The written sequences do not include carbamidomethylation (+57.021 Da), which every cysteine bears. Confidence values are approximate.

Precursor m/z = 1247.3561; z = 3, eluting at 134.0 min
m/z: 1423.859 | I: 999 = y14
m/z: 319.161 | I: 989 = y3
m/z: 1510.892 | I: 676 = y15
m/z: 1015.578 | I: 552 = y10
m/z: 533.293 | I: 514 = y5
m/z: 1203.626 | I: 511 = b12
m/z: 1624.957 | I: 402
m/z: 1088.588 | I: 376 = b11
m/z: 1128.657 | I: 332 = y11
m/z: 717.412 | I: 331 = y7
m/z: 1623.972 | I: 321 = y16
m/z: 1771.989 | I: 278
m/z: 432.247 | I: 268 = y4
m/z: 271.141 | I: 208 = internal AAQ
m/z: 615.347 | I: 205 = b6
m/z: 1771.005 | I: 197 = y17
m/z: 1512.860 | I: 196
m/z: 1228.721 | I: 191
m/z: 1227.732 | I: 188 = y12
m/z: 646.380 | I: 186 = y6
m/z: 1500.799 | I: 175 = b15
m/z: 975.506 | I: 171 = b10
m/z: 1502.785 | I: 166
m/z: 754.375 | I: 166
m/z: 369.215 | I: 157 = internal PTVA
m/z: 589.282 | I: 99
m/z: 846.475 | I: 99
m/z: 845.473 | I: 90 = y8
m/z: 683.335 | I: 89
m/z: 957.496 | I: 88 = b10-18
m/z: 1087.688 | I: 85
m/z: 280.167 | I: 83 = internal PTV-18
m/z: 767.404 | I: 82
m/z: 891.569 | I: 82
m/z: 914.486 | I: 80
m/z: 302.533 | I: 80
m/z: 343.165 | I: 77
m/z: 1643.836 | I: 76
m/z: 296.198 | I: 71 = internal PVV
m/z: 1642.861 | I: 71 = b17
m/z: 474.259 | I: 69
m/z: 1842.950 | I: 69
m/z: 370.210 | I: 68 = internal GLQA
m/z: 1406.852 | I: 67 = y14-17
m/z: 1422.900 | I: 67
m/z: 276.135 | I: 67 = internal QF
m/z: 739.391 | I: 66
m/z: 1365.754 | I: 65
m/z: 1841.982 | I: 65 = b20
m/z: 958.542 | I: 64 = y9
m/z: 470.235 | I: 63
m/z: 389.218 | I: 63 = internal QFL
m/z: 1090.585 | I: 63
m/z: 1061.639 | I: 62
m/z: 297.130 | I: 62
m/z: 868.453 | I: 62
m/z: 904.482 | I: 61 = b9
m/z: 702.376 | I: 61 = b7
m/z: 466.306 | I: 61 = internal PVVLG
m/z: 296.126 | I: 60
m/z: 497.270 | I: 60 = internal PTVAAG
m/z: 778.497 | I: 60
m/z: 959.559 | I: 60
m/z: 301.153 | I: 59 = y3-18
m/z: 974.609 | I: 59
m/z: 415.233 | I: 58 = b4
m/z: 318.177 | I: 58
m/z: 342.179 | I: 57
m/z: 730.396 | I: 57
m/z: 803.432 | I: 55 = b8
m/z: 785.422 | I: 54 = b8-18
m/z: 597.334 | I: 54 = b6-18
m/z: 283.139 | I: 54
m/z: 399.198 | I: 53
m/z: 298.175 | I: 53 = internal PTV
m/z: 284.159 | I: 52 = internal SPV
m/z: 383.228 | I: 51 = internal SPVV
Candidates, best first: {"SKAQTVSTTAIDPTVAAGAAQFLSPVVLGLQALTIN(+0.98)GK": "probable"}
Mods: deamidation on N36
Error: +1.5 ppm
Matched intensity: 72%
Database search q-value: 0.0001
Observed mass: 3739.046 Da
Stretches of unproven order: S1-Q4, T5-V6, P13-V15, G18-A20, P25-V26, N36-K38

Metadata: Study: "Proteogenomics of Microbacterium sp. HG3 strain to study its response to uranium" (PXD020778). The biological source of the sample is Microbacterium sp. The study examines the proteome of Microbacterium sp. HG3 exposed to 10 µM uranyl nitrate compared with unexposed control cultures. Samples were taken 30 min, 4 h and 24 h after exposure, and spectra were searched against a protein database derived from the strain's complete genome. Recorded for this sample: strain: HG3. Digestion was done with trypsin. The mass spectrometer used for acquisition was Q Exactive HF.